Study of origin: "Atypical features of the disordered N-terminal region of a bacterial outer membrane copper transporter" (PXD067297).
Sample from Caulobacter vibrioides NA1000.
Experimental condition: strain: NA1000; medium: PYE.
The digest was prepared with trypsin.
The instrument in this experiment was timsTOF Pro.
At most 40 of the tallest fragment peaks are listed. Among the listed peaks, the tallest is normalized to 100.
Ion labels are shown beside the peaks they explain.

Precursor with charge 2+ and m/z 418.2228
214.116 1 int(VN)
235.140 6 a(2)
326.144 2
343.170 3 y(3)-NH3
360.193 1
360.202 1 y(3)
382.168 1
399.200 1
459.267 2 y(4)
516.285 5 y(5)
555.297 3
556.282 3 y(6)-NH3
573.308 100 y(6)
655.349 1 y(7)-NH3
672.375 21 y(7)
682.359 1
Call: YVGGVNAR
Certainty: confident
Modifications: none | Monoisotopic mass: 834.4348 Da | Matched intensity: 94% | Cleavages seen: 5 of 7 | Protein match: Enolase (eno, B8GW68) | Organism: Caulobacter vibrioides